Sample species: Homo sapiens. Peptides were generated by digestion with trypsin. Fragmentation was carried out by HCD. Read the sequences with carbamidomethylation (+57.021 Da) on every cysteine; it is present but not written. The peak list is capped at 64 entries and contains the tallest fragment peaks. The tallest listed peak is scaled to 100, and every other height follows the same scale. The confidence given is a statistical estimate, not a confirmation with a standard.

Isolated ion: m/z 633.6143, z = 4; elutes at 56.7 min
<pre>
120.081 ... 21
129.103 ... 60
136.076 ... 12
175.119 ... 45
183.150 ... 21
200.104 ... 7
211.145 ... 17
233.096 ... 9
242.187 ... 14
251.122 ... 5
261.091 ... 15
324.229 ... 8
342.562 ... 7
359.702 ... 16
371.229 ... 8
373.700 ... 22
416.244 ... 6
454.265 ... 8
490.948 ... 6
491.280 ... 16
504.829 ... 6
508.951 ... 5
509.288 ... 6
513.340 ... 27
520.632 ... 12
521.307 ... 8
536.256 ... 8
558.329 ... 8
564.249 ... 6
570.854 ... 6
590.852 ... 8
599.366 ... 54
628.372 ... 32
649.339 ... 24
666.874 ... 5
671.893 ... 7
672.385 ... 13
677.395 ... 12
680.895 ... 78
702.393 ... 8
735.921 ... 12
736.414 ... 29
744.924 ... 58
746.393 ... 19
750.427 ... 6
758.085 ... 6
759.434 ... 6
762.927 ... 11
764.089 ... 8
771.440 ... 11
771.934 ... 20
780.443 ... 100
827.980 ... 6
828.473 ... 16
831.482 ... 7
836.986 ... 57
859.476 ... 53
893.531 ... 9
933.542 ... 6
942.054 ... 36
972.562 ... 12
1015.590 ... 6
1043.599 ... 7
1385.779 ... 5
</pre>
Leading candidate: LKEMFPIIAQYGDVLVRNLRR 0.99
Modified residues: none
Elemental formula: C115H191N33O29S
Organism: Homo sapiens
Precursor neutral mass: 2530.428 Da
Residues the ladder does not order: L1-K2, V14-R20
Ions assigned: y1 at 175.119, y8 2+ at 513.340, y8 3+ at 342.562, y9 2+ at 570.854, y10 2+ at 599.366, y11 2+ at 680.895, y11 3+ at 454.265, y12 2+ at 744.924, y13 2+ at 780.443, y13 3+ at 520.632, y14 2+ at 836.986, y14 3+ at 558.329, y15 2+ at 893.531, y16 2+ at 942.054, y16 3+ at 628.372, y17 2+ at 1015.590, y17 3+ at 677.395, y19 3+ at 764.089, b2 at 242.187, b3 at 371.229, b5 at 649.339, b6 at 746.393, b6 2+ at 373.700, b7 at 859.476, b8 at 972.562, b9 at 1043.599, y8-NH3 2+ at 504.829, y10-NH3 2+ at 590.852, y11-H2O 2+ at 671.893, y11-NH3 2+ at 672.385, y12-H2O 2+ at 735.921, y12-NH3 2+ at 736.414, y13-H2O 2+ at 771.440, y13-NH3 2+ at 771.934, y14-H2O 2+ at 827.980, y14-NH3 2+ at 828.473, y16-NH3 2+ at 933.542, a7 at 831.482, int(PI-CO) at 183.150, int(AQ) at 200.104, int(PI) at 211.145, int(EM-CO) at 233.096, int(EM) at 261.091, int(PII) at 324.229, int(KEMF) at 536.256, imm F at 120.081, imm Y at 136.076